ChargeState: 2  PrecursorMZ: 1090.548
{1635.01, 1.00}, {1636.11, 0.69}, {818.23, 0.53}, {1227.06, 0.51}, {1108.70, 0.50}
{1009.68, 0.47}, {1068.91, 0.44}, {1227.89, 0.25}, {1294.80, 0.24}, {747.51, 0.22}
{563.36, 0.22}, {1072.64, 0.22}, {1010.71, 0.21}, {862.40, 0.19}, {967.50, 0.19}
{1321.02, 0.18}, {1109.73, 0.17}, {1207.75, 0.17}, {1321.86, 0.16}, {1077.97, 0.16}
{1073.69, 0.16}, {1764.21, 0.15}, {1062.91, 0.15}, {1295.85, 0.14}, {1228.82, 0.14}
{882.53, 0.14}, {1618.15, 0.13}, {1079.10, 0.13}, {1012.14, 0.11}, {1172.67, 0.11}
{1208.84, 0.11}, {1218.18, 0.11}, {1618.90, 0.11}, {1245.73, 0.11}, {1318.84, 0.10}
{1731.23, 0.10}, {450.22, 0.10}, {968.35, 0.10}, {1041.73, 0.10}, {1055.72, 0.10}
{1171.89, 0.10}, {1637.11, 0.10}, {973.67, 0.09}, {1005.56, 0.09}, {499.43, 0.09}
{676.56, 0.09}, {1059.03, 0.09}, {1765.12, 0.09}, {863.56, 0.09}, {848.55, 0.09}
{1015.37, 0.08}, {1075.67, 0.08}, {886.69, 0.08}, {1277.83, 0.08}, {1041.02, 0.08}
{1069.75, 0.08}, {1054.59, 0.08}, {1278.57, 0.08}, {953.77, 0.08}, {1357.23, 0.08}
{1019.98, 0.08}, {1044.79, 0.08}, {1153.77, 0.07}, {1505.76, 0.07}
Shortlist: {"VFGIEPNESVVFDAILM(ox)QR": "99%"}
Molecular formula: C98H154N24O30S | Calculated monoisotopic mass: 2179.0983 Da | Bond coverage: 13 of 18 | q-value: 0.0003 | Neutral mass: 2179.081 Da | Order taken from the database: G3-I4, P6-E8, M17-R19
Fragment annotation: y3+ = 450.22; y4+ = 563.36; y5+ = 676.56; y6+ = 747.51; y14++ = 818.23; y7+ = 862.40; y7+ iso1 = 863.56; y15++ = 882.53; y17++ = 967.50; b9+ = 973.67; y8+ = 1009.68; y8+ iso1 = 1010.71; y18++ = 1041.02; a10+ = 1044.79; b10-H2O+ = 1054.59; b10+ = 1072.64; b10+ iso1 = 1073.69; y9+ = 1108.70; y9+ iso1 = 1109.73; b11-H2O+ = 1153.77; y10+ = 1207.75; y10+ iso1 = 1208.84; y11+ = 1294.80; y11+ iso1 = 1295.85; b12+ = 1318.84; y14+ = 1635.01; y14+ iso1 = 1636.11

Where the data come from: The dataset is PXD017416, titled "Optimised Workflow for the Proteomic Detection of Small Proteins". The sample originates from Bacillus subtilis subsp. subtilis str. 168. Sample conditions: strain: 168 trp+; material: cells (intracellular proteins); extract: Arg-C digest; method: LTQ Orbitrap Elite, CID. The experiment used CID for fragmentation. MS2 resolution: low (0.5 m/z tolerance).